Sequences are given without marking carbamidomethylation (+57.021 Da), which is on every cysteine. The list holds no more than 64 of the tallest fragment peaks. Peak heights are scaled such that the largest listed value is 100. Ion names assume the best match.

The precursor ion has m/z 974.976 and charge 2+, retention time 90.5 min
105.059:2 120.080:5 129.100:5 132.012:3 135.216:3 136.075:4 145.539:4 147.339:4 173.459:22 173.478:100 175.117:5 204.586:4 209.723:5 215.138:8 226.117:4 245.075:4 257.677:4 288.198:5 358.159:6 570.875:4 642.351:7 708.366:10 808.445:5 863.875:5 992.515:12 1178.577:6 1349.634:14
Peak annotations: y1 175.117; y2 288.198; y5 708.366; y8 992.515; y9 1178.577; y11 1349.634; b3 358.159; a2 215.138; Y immonium 136.075
Assignment: EIDELGNWNAVYQEIR [fairly confident]
Modifications: none; Calculated monoisotopic mass: 1947.9327 Da; Explained intensity: 27%; Precursor neutral mass: 1947.937 Da; Residues whose order the peaks leave open: E1-D3, E4-L5, G6-N7, N9-V11, Y12-E14

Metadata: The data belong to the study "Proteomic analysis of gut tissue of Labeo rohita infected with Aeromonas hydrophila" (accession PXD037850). The sample was prepared from Labeo rohita. Recorded for this sample: material: intestine tissue; treatment: vehicle (PBS injection); time: 48 hours post infection. The proteins underwent trypsin digestion. MS instrument: Orbitrap Fusion | fragmentation: HCD.